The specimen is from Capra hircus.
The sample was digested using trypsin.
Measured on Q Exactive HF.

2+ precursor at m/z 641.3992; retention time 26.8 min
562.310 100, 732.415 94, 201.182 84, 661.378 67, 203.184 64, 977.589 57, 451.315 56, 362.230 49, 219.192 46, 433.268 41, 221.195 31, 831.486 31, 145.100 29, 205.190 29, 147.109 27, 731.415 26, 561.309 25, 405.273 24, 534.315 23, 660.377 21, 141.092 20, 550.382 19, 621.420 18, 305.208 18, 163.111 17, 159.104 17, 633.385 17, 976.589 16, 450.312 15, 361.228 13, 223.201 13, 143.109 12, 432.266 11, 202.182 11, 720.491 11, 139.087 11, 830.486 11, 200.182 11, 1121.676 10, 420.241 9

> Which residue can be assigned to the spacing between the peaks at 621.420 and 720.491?
gap=99.071; residue=valine (V); residue mass=99.068

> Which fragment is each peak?
451.32 y1 +K[+304.2054] | 550.38 y2 +V | 621.42 y3 +A | 720.49 y4 +V | 362.23 b1 +[+304.2054]-G | 433.27 b2 +A | 562.31 b3 +E | 661.38 b4 +V | 732.42 b5 +A | 831.49 b6 +V | 405.27 a2 | 534.32 a3 | 633.39 a4 | 305.21 intact tag

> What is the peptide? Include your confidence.
* [+304.2054]-GAEVAVK[+304.2054]: 99%

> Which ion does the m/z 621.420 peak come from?
It is y3 at m/z 621.420: the last 3 residues (AVK), charge 1+.